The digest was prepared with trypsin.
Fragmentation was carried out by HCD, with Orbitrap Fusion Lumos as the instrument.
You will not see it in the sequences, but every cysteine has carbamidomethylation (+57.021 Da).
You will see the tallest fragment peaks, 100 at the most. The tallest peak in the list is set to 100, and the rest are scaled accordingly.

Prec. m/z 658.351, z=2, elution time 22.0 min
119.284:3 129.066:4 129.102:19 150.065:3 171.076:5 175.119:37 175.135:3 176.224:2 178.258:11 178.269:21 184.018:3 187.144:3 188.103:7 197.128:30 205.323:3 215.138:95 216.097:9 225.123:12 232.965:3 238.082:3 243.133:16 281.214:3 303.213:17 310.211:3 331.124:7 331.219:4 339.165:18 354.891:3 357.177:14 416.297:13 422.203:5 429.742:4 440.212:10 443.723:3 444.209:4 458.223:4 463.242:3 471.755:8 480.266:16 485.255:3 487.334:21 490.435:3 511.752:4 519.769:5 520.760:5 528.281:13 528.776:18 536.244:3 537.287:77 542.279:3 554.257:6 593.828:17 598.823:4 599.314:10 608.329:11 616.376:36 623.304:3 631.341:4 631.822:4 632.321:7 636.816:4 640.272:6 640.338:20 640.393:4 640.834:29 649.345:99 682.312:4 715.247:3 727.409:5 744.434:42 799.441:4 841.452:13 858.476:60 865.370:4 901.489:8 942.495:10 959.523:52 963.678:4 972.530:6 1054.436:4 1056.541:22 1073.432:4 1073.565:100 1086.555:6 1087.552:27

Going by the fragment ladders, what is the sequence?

The neutral mass calculated from the precursor m/z 658.351 and charge 2+ is 1314.687 Da.

Take water plus a proton (19.018) as the start and read the y series from the C-terminus:
y1 175.119: +156.101 = R
y2 303.213: +128.094 = K
y3 416.297: +113.084 = L/I
y4 487.334: +71.037 = A
y5 616.376: +129.042 = E
y6 744.434: +128.058 = Q
y7 858.476: +114.042 = N
y8 959.523: +101.047 = T
y9 1073.565: +114.042 = N
What remains between the final y ion and the whole peptide (MH+)? 242.13 = a gap (could be E + L/I, or K + N, in either order)

The b series goes from the N-terminus, and its starting value is a proton (1.007):
b2 243.133: +242.126 = a gap (could be E + L/I, or K + N, in either order)
b3 357.177: +114.044 = N
b4 458.223: +101.046 = T

From these steps alone: <242.126>NTNQEALKR. Read L as L or I.

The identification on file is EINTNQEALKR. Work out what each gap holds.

EI accounts for the 242.126 gap (calc. 242.127).
Its calculated mass is 1314.689 Da, and the precursor gives 1314.687.

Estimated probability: 99%
Annotation: 175.119 y1, 303.213 y2, 416.297 y3, 487.334 y4, 616.376 y5, 744.434 y6, 858.476 y7, 429.742 y7^2+, 959.523 y8, 480.266 y8^2+, 1073.565 y9, 537.287 y9^2+, 593.828 y10^2+, 243.133 b2, 357.177 b3, 458.223 b4, 727.409 y6-NH3, 841.452 y7-NH3, 942.495 y8-NH3, 471.755 y8-NH3^2+, 1056.541 y9-NH3, 528.281 y9-H2O^2+, 528.776 y9-NH3^2+, 225.123 b2-H2O, 339.165 b3-H2O, 440.212 b4-H2O, 554.257 b5-H2O, 682.312 b6-H2O, 215.138 a2, 649.345 precursor-H2O^2+, 188.103 internal-NT-CO, 216.097 internal-NT